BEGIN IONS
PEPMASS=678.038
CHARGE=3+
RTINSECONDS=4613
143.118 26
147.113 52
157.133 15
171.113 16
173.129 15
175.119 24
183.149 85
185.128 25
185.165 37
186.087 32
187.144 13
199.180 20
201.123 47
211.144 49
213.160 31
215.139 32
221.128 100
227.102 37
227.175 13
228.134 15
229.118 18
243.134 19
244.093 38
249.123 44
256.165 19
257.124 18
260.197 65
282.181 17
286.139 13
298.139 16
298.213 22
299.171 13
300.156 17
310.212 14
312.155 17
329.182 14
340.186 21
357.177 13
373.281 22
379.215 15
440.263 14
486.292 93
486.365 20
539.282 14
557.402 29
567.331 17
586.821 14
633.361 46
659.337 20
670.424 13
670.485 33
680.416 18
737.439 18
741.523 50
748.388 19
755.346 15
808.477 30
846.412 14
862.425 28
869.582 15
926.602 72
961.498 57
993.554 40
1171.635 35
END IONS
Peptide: TFLDTVLAPIVNDFPELK
Estimated confidence: confident
Modifications: none | Calculated monoisotopic mass: 2031.0928 Da | Matched intensity: 34% | From protein: Dihydroorotase (pyrC, B6ER91) | Protein positions: 151-168 | Taxon: Aliivibrio salmonicida | Stretches of unproven order: T1-F2, L3-A8, P9-I10, P15-E16
Fragment matches: y1 = 147.113, a2 = 221.128, b2 = 249.123, y2 = 260.197, int. LAP = 282.181, int. PIV = 310.212, int. PEL = 340.186, y4 = 486.292, int. PIVND = 539.282, y5 = 633.361, b6-H2O = 659.337, y6 = 748.388, y7 = 862.425, y8 = 961.498, y10 = 1171.635

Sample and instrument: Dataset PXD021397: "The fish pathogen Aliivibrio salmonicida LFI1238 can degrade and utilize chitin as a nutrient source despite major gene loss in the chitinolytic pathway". Sampled organism(s): Aliivibrio salmonicida LFI1238. Sample conditions: strain: LFI1238; medium: minimal medium with 1% beta-chitin as sole carbon source; time: mid-exponential phase. The proteins were cleaved with trypsin. Acquisition: HCD on Q Exactive.